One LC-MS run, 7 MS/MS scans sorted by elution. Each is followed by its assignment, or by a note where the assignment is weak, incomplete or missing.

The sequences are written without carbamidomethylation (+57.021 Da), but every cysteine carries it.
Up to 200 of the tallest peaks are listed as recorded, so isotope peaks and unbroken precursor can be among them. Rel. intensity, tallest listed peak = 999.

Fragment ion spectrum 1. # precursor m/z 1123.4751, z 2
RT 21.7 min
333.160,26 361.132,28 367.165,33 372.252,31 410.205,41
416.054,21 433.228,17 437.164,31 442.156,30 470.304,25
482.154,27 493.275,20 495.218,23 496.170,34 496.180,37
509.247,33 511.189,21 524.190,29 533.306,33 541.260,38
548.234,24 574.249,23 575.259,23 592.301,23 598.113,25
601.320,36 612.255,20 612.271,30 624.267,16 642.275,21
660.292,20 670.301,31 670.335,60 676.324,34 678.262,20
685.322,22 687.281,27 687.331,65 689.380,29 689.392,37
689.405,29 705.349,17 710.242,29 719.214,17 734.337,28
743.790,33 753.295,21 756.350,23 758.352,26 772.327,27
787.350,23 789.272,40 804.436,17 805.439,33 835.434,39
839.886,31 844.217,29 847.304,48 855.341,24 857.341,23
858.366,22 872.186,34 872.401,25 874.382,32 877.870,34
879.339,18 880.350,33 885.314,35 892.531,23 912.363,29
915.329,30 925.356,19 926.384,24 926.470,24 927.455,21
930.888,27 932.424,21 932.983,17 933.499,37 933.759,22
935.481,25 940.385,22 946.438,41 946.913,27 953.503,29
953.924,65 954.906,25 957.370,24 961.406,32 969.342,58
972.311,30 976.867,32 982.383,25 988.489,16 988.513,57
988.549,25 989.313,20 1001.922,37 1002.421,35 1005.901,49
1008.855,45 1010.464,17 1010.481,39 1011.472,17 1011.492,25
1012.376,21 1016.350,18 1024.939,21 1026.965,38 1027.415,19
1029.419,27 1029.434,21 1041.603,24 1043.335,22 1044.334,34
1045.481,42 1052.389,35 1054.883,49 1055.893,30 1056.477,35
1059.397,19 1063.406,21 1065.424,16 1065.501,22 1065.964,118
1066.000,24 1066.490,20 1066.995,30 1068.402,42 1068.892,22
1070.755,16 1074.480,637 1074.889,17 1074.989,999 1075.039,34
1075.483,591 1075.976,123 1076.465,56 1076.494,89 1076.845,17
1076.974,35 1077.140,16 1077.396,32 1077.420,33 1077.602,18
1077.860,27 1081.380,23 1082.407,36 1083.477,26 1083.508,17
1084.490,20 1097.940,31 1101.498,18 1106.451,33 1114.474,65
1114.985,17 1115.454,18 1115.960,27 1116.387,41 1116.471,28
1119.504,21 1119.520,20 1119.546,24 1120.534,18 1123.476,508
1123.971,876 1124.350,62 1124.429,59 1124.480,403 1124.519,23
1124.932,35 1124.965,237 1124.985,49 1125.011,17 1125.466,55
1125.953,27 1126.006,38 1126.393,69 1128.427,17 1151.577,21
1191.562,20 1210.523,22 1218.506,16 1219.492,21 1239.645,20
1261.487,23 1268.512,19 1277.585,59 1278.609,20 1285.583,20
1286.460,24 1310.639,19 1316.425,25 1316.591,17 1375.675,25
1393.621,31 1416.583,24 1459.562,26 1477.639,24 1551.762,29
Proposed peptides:
1. KDSNELS[Phospho]DSAGEEDSADLKR: 60%
2. none of these: 40%
Peaks accounted for:
m/z 574.249: b5
m/z 670.301: b6-NH3
m/z 687.331: b6
m/z 689.392: y6
m/z 756.350: b7-H3PO4
m/z 969.342: b8
m/z 1001.922: y18²⁺
m/z 1002.421: y18²⁺ iso1
m/z 1027.415: b19-H2O²⁺
m/z 1029.434: b10-H3PO4
m/z 1045.481: y9-NH3
m/z 1074.480: prec-H3PO4²⁺
m/z 1074.989: prec-H3PO4²⁺ iso1
m/z 1075.483: prec-H3PO4²⁺ iso2
m/z 1075.976: prec-H3PO4²⁺ iso3
m/z 1101.498: y10-H2O
m/z 1114.474: prec-H2O²⁺
m/z 1114.985: prec-H2O²⁺ iso1
m/z 1119.520: y10
m/z 1123.476: prec²⁺
m/z 1123.971: prec²⁺ iso1
m/z 1124.480: prec²⁺ iso2
m/z 1277.585: y12
m/z 1459.562: b14-H3PO4

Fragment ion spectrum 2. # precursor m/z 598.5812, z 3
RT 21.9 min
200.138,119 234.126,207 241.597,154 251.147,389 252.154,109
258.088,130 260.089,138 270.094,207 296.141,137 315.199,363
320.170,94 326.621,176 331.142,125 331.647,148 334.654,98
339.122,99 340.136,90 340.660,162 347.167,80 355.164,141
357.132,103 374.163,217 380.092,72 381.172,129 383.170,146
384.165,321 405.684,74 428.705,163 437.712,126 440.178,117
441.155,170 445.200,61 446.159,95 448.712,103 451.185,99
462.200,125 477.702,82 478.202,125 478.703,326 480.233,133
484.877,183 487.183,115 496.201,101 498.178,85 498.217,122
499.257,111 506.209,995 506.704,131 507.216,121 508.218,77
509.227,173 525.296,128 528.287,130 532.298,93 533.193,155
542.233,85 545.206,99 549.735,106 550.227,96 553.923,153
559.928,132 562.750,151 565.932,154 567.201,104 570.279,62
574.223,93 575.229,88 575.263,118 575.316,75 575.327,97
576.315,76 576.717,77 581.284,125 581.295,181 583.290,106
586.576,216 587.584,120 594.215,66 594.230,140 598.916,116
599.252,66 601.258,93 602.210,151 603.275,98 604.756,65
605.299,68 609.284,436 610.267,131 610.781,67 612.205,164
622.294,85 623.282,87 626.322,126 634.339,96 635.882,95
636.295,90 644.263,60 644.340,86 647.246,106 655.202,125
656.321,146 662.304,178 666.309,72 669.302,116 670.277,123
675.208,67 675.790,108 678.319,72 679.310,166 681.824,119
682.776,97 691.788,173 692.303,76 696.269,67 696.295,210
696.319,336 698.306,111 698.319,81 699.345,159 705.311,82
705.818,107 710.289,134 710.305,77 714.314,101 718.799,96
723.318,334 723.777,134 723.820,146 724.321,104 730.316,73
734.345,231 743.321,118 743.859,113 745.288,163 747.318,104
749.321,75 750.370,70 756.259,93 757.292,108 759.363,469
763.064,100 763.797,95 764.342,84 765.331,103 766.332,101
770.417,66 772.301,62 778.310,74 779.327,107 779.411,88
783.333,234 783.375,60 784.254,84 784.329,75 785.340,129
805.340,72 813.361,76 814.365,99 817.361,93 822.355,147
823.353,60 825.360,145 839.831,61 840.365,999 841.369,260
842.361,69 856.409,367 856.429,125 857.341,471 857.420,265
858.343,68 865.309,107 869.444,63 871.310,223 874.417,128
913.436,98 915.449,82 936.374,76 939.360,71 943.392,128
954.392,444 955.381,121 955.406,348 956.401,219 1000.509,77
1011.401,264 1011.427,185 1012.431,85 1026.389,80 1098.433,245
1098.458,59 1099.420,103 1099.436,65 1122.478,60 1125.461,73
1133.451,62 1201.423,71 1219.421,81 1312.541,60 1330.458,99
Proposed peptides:
1. LHPCTSSGPDS[Phospho]PYPAK: 98%
Peaks accounted for:
m/z 200.138: y2-H2O
m/z 251.147: b2
m/z 296.141: b5-H2O²⁺
m/z 315.199: y3
m/z 383.170: b7-H2O²⁺
m/z 428.705: y8-H3PO4²⁺
m/z 477.702: y8²⁺
m/z 506.209: y9²⁺
m/z 549.735: y10²⁺
m/z 565.932: prec-H3PO4³⁺
m/z 575.316: y5
m/z 581.284: a5
m/z 609.284: b5
m/z 644.340: y6-H3PO4
m/z 696.319: b6
m/z 723.318: y14-H3PO4²⁺
m/z 723.777: y13²⁺
m/z 723.820: y14-H3PO4²⁺ iso1
m/z 724.321: y14-H3PO4²⁺ iso2
m/z 759.363: y7-H3PO4
m/z 763.797: y14-NH3²⁺
m/z 765.331: b7-H2O
m/z 766.332: b7-H2O iso1
m/z 772.301: y14²⁺
m/z 783.333: b7
m/z 784.329: b7 iso1
m/z 822.355: b8-H2O
m/z 823.353: b8-H2O iso1
m/z 840.365: b8
m/z 841.369: b8 iso1
m/z 856.429: y8-H3PO4
m/z 857.341: y7
m/z 858.343: y7 iso1
m/z 913.436: y9-H3PO4
m/z 936.374: y8-H2O
m/z 954.392: y8
m/z 1011.427: y9
m/z 1012.431: y9 iso1
m/z 1098.433: y10
m/z 1099.436: y10 iso1
m/z 1201.423: b11-H2O
m/z 1219.421: b11

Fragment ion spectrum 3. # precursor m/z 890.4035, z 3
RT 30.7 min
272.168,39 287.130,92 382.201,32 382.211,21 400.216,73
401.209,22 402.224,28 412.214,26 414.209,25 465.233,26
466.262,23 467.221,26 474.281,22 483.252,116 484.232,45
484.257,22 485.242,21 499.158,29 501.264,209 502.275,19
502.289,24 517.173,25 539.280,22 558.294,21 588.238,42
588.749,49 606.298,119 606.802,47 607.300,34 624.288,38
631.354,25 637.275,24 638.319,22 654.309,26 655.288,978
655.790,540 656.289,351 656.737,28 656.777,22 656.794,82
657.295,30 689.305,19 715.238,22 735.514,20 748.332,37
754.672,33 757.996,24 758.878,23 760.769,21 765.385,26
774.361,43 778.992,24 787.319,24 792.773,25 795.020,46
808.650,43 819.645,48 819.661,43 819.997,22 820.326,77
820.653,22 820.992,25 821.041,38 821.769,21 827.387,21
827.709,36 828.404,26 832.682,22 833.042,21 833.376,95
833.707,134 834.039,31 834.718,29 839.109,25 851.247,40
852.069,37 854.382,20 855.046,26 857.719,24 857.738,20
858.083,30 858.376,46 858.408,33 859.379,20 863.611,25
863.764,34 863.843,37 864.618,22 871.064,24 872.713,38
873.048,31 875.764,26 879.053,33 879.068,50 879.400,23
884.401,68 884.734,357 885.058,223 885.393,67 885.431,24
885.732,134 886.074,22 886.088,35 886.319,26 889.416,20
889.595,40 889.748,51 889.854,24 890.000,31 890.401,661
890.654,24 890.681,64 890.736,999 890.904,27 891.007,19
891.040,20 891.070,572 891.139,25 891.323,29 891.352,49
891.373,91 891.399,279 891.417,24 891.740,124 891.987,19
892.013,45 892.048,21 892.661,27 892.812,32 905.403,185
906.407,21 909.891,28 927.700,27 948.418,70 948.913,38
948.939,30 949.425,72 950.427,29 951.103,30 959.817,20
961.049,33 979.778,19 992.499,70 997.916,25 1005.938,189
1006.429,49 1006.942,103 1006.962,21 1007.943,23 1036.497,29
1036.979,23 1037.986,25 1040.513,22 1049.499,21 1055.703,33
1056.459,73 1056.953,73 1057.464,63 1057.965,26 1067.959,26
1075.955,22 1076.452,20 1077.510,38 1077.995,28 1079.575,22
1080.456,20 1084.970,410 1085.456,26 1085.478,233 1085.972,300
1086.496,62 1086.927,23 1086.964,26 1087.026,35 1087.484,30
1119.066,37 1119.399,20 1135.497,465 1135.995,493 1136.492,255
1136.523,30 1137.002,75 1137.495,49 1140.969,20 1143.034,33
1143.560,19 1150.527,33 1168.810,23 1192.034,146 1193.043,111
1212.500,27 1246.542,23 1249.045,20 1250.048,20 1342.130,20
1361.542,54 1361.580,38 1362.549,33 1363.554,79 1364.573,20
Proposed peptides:
1. TANLTGTDSPETDASASLQQNKS[Phospho]PR: 75%
2. TANLTGTDSPETDASAS[Phospho]LQQNKSPR: 10%
3. none of these: 15%
Peaks accounted for under the best match:
m/z 272.168: y2
m/z 287.130: b3
m/z 382.201: b4-H2O
m/z 400.216: b4
m/z 483.252: b5-H2O
m/z 484.232: b5-NH3
m/z 484.257: b5-H2O iso1
m/z 501.264: b5
m/z 774.361: b8
m/z 833.042: y23³⁺
m/z 857.738: prec-H3PO4³⁺
m/z 884.401: prec-H2O³⁺
m/z 884.734: prec-NH3³⁺
m/z 890.401: prec³⁺
m/z 890.736: prec³⁺ iso1
m/z 948.418: y17²⁺
m/z 948.913: y17²⁺ iso1
m/z 1005.938: y18²⁺
m/z 1056.459: y19²⁺
m/z 1056.953: y19²⁺ iso1
m/z 1075.955: y20-H2O²⁺
m/z 1076.452: y20-H2O²⁺ iso1
m/z 1084.970: y20²⁺
m/z 1085.478: y20²⁺ iso1
m/z 1085.972: y20²⁺ iso2
m/z 1086.496: y21-H3PO4²⁺
m/z 1087.484: b11
m/z 1135.497: y21²⁺
m/z 1135.995: y21²⁺ iso1
m/z 1136.492: y21²⁺ iso2
m/z 1137.002: y21²⁺ iso3
m/z 1143.034: y22-H3PO4²⁺
m/z 1150.527: b23-H3PO4²⁺
m/z 1192.034: y22²⁺
m/z 1249.045: y23²⁺

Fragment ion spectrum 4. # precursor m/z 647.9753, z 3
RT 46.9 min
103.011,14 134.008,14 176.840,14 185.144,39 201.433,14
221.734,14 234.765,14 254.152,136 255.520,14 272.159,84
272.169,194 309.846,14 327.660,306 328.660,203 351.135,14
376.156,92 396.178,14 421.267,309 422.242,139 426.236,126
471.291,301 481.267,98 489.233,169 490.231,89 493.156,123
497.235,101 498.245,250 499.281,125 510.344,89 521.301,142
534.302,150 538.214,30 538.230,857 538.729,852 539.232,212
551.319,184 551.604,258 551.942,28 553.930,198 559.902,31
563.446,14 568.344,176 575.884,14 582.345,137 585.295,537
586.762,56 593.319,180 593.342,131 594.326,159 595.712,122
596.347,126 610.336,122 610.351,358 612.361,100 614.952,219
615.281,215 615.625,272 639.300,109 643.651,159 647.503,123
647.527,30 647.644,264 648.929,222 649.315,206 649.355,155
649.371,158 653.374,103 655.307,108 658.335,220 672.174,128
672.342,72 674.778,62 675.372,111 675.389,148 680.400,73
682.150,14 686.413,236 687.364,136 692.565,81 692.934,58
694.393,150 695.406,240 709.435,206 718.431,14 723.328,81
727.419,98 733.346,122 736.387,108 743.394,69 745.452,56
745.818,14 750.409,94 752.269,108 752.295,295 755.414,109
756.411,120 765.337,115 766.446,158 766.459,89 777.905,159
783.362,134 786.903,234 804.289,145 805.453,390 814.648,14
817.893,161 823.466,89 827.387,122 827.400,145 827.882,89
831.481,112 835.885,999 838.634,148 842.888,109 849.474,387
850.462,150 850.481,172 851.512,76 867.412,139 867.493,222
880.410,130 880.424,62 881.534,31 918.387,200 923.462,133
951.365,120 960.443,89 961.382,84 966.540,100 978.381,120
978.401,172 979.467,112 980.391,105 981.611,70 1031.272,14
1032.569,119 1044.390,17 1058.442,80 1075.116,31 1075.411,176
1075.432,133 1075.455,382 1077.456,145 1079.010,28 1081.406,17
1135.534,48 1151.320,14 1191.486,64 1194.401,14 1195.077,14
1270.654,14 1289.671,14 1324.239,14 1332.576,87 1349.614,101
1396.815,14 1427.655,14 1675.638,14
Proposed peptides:
1. ASLPAGLVGTPPES[Phospho]PSEPR: 99%
Peaks accounted for:
m/z 254.152: b3-H2O
m/z 272.159: b3
m/z 272.169: y2
m/z 327.660: y6-H3PO4²⁺
m/z 422.242: b5-H2O
m/z 489.233: y9-H3PO4²⁺
m/z 538.230: y9²⁺
m/z 538.729: y9²⁺ iso1
m/z 539.232: y9²⁺ iso2
m/z 585.295: y5
m/z 610.351: b7
m/z 709.435: b8
m/z 723.328: y13²⁺
m/z 752.295: y6
m/z 766.446: b9
m/z 783.362: y7-H3PO4
m/z 786.903: y16-H3PO4²⁺
m/z 827.387: y16-NH3²⁺
m/z 827.882: y16-NH3²⁺ iso1
m/z 835.885: y16²⁺
m/z 849.474: b10-H2O
m/z 850.481: b10-H2O iso1
m/z 867.493: b10
m/z 880.410: y8-H3PO4
m/z 961.382: y8-NH3
m/z 978.401: y8
m/z 1075.455: y9
m/z 1135.534: y11-H3PO4
m/z 1332.576: y12
m/z 1427.655: y13-H2O

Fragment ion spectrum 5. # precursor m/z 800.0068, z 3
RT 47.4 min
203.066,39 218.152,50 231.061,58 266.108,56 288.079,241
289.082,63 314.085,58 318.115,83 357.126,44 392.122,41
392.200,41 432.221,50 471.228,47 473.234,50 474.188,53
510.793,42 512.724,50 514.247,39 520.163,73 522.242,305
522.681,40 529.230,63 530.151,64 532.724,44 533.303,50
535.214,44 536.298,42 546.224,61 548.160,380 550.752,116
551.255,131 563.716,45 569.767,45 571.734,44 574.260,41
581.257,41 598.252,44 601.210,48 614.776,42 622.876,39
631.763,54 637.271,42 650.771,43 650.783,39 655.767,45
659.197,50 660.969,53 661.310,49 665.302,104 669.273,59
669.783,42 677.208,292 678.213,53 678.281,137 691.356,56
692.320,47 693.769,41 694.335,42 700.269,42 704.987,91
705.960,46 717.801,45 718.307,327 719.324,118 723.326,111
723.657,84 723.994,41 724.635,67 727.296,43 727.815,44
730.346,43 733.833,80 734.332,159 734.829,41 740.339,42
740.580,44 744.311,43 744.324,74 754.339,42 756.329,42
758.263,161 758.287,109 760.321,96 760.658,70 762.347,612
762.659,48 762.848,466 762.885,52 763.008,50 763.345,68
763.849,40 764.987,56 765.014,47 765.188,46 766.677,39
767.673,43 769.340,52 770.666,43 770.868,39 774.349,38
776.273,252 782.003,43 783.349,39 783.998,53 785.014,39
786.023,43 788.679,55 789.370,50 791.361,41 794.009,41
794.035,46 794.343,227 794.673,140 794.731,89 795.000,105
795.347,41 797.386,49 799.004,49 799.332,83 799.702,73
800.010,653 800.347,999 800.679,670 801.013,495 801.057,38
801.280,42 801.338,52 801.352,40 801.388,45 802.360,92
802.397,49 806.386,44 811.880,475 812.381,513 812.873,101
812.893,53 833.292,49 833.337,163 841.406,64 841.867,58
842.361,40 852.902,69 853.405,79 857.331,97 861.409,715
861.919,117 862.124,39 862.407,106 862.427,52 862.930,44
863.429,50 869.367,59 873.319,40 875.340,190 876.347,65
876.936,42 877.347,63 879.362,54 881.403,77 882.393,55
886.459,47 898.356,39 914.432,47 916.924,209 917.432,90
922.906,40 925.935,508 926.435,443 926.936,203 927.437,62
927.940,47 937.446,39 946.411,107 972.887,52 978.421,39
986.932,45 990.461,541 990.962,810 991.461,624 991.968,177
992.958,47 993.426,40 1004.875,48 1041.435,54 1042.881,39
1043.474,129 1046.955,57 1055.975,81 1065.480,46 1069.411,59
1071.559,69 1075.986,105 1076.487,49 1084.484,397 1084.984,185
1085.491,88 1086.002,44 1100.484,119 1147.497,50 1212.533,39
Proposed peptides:
1. DDGMEEVVGHTQGPLDGSLY[Phospho]AK: 99%
Peaks accounted for:
m/z 203.066: a2
m/z 218.152: y2
m/z 231.061: b2
m/z 288.079: b3
m/z 289.082: b3 iso1
m/z 522.242: y9²⁺
m/z 530.151: b5-H2O
m/z 535.214: b10²⁺
m/z 548.160: b5
m/z 550.752: y10²⁺
m/z 551.255: y10²⁺ iso1
m/z 574.260: y4
m/z 614.776: y11²⁺
m/z 659.197: b6-H2O
m/z 665.302: y12²⁺
m/z 669.273: b13-H2O²⁺
m/z 677.208: b6
m/z 678.213: b6 iso1
m/z 678.281: b13²⁺
m/z 717.801: b14-H2O²⁺
m/z 718.307: y6
m/z 723.326: y20³⁺
m/z 723.657: y20³⁺ iso1
m/z 723.994: y20³⁺ iso2
m/z 733.833: y13²⁺
m/z 758.263: b7-H2O
m/z 762.347: y14²⁺
m/z 762.848: y14²⁺ iso1
m/z 763.345: y14²⁺ iso2
m/z 763.849: y14²⁺ iso3
m/z 774.349: b15-H2O²⁺
m/z 776.273: b7
m/z 783.349: b15²⁺
m/z 794.009: prec-H2O³⁺
m/z 794.343: prec-NH3³⁺
m/z 794.673: prec-NH3³⁺ iso1
m/z 800.010: prec³⁺
m/z 800.347: prec³⁺ iso1
m/z 800.679: prec³⁺ iso2
m/z 801.013: prec³⁺ iso3
m/z 811.880: y15²⁺
m/z 812.381: y15²⁺ iso1
m/z 833.337: y7
m/z 852.902: y16-NH3²⁺
m/z 853.405: y16-NH3²⁺ iso1
m/z 857.331: b8-H2O
m/z 861.409: y16²⁺
m/z 869.367: b17²⁺
m/z 875.340: b8
m/z 876.347: b8 iso1
m/z 877.347: b8 iso2
m/z 916.924: y17-H2O²⁺
m/z 917.432: y17-H2O²⁺ iso1
m/z 925.935: y17²⁺
m/z 926.435: y17²⁺ iso1
m/z 926.936: y17²⁺ iso2
m/z 927.437: y17²⁺ iso3
m/z 946.411: y8
m/z 990.461: y18²⁺
m/z 990.962: y18²⁺ iso1
m/z 991.461: y18²⁺ iso2
m/z 991.968: y18²⁺ iso3
m/z 1043.474: y9
m/z 1046.955: y19-H2O²⁺
m/z 1055.975: y19²⁺
m/z 1069.411: b10
m/z 1075.986: y20-NH3²⁺
m/z 1076.487: y20-NH3²⁺ iso1
m/z 1084.484: y20²⁺
m/z 1084.984: y20²⁺ iso1
m/z 1085.491: y20²⁺ iso2
m/z 1086.002: y20²⁺ iso3
m/z 1100.484: y10

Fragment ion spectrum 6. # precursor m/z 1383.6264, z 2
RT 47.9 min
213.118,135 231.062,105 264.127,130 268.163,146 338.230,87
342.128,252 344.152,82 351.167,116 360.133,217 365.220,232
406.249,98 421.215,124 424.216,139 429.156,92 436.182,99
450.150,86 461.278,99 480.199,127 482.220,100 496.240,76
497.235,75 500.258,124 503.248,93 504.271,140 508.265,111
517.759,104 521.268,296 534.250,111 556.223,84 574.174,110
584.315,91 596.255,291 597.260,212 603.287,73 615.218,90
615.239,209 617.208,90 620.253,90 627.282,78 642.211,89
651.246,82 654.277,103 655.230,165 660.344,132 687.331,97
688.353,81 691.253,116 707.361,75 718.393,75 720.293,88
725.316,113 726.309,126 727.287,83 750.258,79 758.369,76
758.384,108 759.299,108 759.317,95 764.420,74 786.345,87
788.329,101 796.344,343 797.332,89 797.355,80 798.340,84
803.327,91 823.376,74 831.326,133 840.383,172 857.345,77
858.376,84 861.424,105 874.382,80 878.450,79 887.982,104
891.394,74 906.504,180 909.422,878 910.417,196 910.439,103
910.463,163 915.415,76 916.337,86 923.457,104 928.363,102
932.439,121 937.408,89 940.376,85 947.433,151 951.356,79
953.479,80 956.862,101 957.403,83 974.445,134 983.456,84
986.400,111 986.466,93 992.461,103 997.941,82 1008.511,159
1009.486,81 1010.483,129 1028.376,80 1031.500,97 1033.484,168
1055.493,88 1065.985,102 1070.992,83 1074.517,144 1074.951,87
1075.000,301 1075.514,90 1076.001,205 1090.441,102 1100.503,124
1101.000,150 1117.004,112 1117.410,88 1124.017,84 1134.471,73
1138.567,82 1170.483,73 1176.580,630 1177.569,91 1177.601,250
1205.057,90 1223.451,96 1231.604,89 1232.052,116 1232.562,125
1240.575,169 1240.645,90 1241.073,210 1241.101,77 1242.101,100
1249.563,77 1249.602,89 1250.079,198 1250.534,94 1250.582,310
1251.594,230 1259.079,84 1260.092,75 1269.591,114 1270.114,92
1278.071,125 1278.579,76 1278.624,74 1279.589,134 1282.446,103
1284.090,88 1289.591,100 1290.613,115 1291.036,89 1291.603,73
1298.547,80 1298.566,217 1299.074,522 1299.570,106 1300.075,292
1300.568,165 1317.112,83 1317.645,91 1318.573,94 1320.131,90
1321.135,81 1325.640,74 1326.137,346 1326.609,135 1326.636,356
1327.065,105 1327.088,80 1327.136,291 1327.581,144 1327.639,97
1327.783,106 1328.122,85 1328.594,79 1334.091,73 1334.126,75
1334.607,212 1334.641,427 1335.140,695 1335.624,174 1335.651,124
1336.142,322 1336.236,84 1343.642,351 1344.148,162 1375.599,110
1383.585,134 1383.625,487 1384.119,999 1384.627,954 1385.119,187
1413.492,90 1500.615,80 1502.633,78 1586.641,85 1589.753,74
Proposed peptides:
1. IGPPSS[Phospho]PSATDKEENPAVLAENCFR: 65%
2. IGPPS[Phospho]SPSATDKEENPAVLAENCFR: 20%
3. IGPPSSPS[Phospho]ATDKEENPAVLAENCFR: 10%
Peaks accounted for under the best match:
m/z 268.163: b3
m/z 365.220: b4
m/z 482.220: y3
m/z 521.268: b6-H3PO4
m/z 596.255: y4
m/z 597.260: y4 iso1
m/z 725.316: y5
m/z 796.344: y6
m/z 803.327: b8
m/z 874.382: b9
m/z 909.422: y7
m/z 957.403: b10-H2O
m/z 992.461: b11-H3PO4
m/z 1008.511: y8
m/z 1065.985: y19-NH3²⁺
m/z 1074.517: y19²⁺
m/z 1090.441: b11
m/z 1176.580: y10
m/z 1249.563: y23-H3PO4²⁺
m/z 1249.602: b13-H3PO4
m/z 1278.071: y24-H3PO4²⁺
m/z 1278.579: y24-H3PO4²⁺ iso1
m/z 1289.591: y23-H2O²⁺
m/z 1290.613: y11
m/z 1298.566: y23²⁺
m/z 1299.074: y23²⁺ iso1
m/z 1299.570: y23²⁺ iso2
m/z 1300.075: y23²⁺ iso3
m/z 1318.573: y24-NH3²⁺
m/z 1327.065: y24²⁺
m/z 1334.641: prec-H3PO4²⁺
m/z 1335.140: prec-H3PO4²⁺ iso1
m/z 1335.651: prec-H3PO4²⁺ iso2
m/z 1336.142: prec-H3PO4²⁺ iso3
m/z 1383.625: prec²⁺
m/z 1384.119: prec²⁺ iso1
m/z 1384.627: prec²⁺ iso2
m/z 1385.119: prec²⁺ iso3
m/z 1589.753: b16-H3PO4

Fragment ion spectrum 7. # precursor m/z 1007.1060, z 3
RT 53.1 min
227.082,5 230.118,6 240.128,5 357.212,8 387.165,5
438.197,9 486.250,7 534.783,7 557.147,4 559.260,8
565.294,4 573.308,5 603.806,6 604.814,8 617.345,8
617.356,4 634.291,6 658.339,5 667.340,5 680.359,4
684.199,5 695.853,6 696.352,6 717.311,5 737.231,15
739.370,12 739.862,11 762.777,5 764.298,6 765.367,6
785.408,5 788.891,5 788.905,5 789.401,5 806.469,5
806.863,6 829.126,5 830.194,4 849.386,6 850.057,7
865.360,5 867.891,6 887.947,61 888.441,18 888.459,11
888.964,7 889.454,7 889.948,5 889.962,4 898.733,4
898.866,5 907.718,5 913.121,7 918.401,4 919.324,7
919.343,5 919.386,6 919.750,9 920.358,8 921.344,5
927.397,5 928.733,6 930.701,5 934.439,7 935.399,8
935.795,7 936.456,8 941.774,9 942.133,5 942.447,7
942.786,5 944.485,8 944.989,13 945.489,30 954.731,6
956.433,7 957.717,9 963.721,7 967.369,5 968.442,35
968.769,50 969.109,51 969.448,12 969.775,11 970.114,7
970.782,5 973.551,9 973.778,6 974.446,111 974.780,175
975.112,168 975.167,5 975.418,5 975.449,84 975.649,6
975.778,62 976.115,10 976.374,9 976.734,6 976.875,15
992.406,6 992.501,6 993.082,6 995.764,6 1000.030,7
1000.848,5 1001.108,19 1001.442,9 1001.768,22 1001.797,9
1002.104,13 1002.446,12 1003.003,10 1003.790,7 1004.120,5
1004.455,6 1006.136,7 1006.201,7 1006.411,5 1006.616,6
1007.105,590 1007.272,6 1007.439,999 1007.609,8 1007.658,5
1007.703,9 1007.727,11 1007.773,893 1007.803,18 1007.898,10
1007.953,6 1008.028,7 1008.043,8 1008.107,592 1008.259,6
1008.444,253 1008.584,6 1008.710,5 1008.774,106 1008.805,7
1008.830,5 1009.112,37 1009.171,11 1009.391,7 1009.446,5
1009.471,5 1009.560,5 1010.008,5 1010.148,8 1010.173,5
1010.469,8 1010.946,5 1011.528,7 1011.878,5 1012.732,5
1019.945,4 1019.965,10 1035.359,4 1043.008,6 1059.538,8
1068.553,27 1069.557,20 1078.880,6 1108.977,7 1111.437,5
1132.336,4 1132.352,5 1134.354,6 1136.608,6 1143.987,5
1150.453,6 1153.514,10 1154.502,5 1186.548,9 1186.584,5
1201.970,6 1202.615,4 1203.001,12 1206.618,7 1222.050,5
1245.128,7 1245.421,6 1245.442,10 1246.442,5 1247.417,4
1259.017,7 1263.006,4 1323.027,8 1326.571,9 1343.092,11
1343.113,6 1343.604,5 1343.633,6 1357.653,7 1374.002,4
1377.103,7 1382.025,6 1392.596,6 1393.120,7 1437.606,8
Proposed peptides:
1. HVMS[Phospho]DSS[Phospho]LDLPTVSGQHPPAADIEDLK: 55%
2. HVMSDS[Phospho]S[Phospho]LDLPTVSGQHPPAADIEDLK: 40%
3. HVMS[Phospho]DS[Phospho]SLDLPTVSGQHPPAADIEDLK: 5%
Peaks accounted for under the best match:
m/z 357.212: y3-H2O
m/z 486.250: y9²⁺
m/z 534.783: y10²⁺
m/z 565.294: int. PPAADI
m/z 617.345: y5
m/z 658.339: y12-H2O²⁺
m/z 667.340: y12²⁺
m/z 695.853: y13²⁺
m/z 696.352: y13²⁺ iso1
m/z 737.231: b6
m/z 739.370: y14²⁺
m/z 785.408: y7-H2O
m/z 788.905: y15²⁺
m/z 789.401: y15²⁺ iso1
m/z 887.947: y17²⁺
m/z 888.441: y17²⁺ iso1
m/z 898.866: b16-H2O²⁺
m/z 919.324: b8-H3PO4
m/z 927.397: b17-H3PO4²⁺
m/z 944.485: y18²⁺
m/z 944.989: y18²⁺ iso1
m/z 967.369: b17-H2O²⁺
m/z 974.446: prec-H3PO4³⁺
m/z 974.780: prec-H3PO4³⁺ iso1
m/z 975.112: prec-H3PO4³⁺ iso2
m/z 975.449: prec-H3PO4³⁺ iso3
m/z 976.374: b17²⁺
m/z 976.875: b17²⁺ iso1
m/z 1001.108: prec-H2O³⁺
m/z 1001.442: prec-H2O³⁺ iso1
m/z 1001.768: prec-H2O³⁺ iso2
m/z 1002.104: prec-H2O³⁺ iso3
m/z 1007.105: prec³⁺
m/z 1007.439: prec³⁺ iso1
m/z 1068.553: y10
m/z 1069.557: y10 iso1
m/z 1108.977: b20²⁺
m/z 1132.336: b9
m/z 1201.970: b22²⁺
m/z 1245.421: b10
m/z 1323.027: b24²⁺
m/z 1326.571: y24²⁺
m/z 1343.113: y25-H3PO4²⁺
m/z 1343.604: y25-H3PO4²⁺ iso1

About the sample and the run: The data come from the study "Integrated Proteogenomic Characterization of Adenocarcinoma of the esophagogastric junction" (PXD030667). The sample analysed here came from Homo sapiens. Proteolysis was carried out with trypsin. The peptides were measured on autoflex.